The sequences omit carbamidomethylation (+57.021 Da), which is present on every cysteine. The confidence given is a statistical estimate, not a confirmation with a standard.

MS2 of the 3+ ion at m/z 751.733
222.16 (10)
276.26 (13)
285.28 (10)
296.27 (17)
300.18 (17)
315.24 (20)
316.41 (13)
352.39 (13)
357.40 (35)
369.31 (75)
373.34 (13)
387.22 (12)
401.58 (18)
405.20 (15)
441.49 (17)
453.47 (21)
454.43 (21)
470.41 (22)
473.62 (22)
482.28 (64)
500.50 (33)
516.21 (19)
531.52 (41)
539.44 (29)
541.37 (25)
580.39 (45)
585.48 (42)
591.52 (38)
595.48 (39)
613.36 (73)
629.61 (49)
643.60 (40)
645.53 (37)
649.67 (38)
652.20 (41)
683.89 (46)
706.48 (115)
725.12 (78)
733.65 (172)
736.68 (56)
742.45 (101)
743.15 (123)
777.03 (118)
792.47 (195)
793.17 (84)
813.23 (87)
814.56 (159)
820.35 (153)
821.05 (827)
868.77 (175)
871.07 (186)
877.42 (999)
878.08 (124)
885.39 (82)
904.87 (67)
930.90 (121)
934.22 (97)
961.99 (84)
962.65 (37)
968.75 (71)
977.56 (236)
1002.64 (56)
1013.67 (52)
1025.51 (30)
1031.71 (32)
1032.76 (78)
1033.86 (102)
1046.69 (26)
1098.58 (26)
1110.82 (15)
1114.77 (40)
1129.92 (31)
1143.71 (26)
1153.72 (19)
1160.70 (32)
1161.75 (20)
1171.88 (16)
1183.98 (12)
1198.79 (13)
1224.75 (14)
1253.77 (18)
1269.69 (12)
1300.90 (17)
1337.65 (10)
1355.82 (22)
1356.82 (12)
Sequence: GEISIIGATTQDEYR[+10.0083]NNILK[+8.0142] (high)
Mods: a heavy SILAC label on R15 and a heavy SILAC label on K20; Chemical formula: C84[13C]12H159N21[15N]6O34; Explained intensity: 50%; Bond coverage: 8 of 19; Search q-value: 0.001; Protein: ATP-dependent Clp protease ATP-binding subunit ClpL (clpL, Q99R88); Neutral mass: 2252.177 Da
Peak labels:
m/z 369.31: b4-H2O+
m/z 482.28: b5-H2O+
m/z 595.48: b6-H2O+
m/z 613.36: b6+
m/z 706.48: y11++
m/z 792.47: y13++
m/z 821.05: y14++
m/z 868.77: y15-H2O++ or y15-NH3++
m/z 871.07: b16-H2O++
m/z 877.42: y15++
m/z 934.22: y16++
m/z 977.56: y17++
m/z 1033.86: y18++
m/z 1098.58: y19++

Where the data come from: Sample source (organism): Staphylococcus aureus subsp. aureus str. Newman. The sample: strain: Newman; material: cells; medium: chemically defined medium without methionine; treatment: methionine addition after methionine deprivation; dose: 10 mM methionine. Digestion was done with trypsin. The fragment scans are low resolution (about ±0.5 m/z).